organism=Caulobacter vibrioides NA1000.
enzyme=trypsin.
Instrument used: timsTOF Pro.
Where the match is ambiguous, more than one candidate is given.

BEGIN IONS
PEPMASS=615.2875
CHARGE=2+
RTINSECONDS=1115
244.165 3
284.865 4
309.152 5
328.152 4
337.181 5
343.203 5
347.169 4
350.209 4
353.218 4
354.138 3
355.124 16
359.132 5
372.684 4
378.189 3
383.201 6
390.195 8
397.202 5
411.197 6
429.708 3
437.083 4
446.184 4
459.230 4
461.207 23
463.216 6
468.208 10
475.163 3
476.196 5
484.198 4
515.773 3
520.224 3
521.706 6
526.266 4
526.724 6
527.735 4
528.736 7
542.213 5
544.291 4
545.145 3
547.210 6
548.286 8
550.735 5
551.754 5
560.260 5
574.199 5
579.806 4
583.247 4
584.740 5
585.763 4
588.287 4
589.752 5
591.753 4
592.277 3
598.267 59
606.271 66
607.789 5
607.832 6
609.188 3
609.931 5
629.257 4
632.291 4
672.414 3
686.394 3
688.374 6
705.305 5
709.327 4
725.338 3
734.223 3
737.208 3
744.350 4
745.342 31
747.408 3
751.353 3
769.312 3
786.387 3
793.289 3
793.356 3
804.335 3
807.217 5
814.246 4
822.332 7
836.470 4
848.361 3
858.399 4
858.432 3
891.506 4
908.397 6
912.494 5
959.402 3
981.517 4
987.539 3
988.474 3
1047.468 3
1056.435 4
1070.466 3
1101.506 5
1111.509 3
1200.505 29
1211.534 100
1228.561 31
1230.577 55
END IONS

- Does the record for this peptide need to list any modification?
  No, none.

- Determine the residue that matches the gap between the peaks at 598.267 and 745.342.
  Delta = 147.075; match: phenylalanine (F) (residue mass 147.068).

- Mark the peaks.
  p-H2O++ (606.271); y5 (598.267); y6 (745.342); y4 (461.207); b3-NH3 (355.124); b4-NH3 (468.208); y9 (1101.506); y3 (347.169); b5 (632.291); y7++ (429.708); y7 (858.432); b6-H2O (751.353); b3-H2O (354.138)

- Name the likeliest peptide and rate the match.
  1. QNELFHNGDR: very high, 99%

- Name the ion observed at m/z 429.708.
  It is y7++ at m/z 429.708: the last 7 residues (LFHNGDR), charge 2+.

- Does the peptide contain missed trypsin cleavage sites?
  Zero missed sites.

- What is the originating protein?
  Cytochrome P450 (CCNA_02579, A0A0H3CA52), residues 62 to 71.